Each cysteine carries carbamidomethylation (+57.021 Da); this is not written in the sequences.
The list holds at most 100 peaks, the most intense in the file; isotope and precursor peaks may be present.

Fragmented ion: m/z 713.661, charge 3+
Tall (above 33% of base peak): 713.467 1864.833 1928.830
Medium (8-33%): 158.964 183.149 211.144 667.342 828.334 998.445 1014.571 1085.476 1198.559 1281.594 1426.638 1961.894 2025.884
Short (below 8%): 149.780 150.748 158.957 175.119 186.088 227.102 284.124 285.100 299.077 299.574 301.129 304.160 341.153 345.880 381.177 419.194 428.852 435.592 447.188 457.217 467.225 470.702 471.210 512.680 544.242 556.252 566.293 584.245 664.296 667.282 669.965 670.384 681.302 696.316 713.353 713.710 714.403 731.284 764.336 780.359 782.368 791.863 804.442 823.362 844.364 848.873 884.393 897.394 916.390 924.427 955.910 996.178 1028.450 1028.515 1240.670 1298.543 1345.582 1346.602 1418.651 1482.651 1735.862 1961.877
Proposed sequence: LPPADYHM[+15.9949]ISTDDTVYER (99%)
Mods: oxidation on M8; Elemental formula: C93H139N23O33S; Monoisotopic mass: 2137.9626 Da; Cleavages seen: 16 of 17; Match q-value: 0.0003; Species: Nitrososphaera viennensis; Observed mass: 2137.961 Da; Order taken from the database: A4-D5
Ion assignments:
- 175.119: y1
- 304.160: y2
- 467.225: y3
- 566.293: y4
- 667.342: y5
- 782.368: y6
- 897.394: y7
- 998.445: y8
- 1085.476: y9
- 1198.559: y10
- 1345.582: y11
- 1482.651: y12
- 823.362: y13 2+
- 916.390: y15 2+
- 1928.830: y16
- 2025.884: y17
- 211.144: b2
- 471.210: b8 2+
- 1281.594: y11-CH4SO
- 664.296: y11-H2O 2+
- 1418.651: y12-CH4SO
- 884.393: y15-CH4SO 2+
- 1864.833: y16-CH4SO
- 955.910: y16-H2O 2+
- 1961.894: y17-CH4SO
- 183.149: a2
- 284.124: int. PAD
- 285.100: int. HM[+15.9949]
- 301.129: int. YH
- 381.177: int. PPAD
- 447.188: int. PADY
- 544.242: int. PPADY
- 584.245: int. PADYH
- 681.302: int. PPADYH
- 731.284: int. PADYHM[+15.9949]

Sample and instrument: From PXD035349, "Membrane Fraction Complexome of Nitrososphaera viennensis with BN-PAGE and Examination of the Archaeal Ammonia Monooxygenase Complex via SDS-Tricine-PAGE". The sample originates from Nitrososphaera viennensis EN76. Sample conditions: strain: EN76; material: membrane fraction; medium: freshwater medium with ammonium chloride and pyruvate; setting: continuous bioreactor culture; extract: n-dodecyl-beta-D-maltoside solubilised membrane proteins, gel bands. The peptides result from digestion with trypsin. Analysis was carried out on Q Exactive HF. Where isotope peaks gave a fragment's charge, it was converted to its singly charged m/z.